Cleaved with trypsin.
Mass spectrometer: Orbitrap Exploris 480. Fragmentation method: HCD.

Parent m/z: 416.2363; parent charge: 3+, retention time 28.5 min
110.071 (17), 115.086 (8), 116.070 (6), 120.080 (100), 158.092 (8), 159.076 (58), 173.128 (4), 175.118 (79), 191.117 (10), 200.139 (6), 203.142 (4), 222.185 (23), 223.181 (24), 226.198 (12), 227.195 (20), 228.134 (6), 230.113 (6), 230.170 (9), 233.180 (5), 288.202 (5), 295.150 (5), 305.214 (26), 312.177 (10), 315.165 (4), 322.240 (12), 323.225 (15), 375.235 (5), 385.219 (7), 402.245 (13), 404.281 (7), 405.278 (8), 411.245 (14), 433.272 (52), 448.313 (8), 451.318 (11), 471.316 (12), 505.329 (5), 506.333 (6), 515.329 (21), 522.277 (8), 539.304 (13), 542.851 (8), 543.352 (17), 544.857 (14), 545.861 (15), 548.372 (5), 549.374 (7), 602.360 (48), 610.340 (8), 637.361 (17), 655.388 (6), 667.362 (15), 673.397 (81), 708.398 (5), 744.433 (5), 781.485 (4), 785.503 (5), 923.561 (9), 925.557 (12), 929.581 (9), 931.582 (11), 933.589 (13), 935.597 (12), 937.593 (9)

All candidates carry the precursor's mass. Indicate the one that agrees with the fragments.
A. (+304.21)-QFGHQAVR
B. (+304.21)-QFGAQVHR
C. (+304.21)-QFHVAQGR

B, i.e. (+304.21)-QFGAQVHR.

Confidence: 0.99
What each peak is:
mz,ion
120.080,imm. F
175.118,y1
433.272,b1
305.214,tag ion
110.071,imm. H
637.361,b3
667.362,y6
411.245,y3
539.304,y4
312.177,y2
158.092,y1-NH3
405.278,a1
522.277,y4-NH3
610.340,y5
295.150,y2-NH3
708.398,b4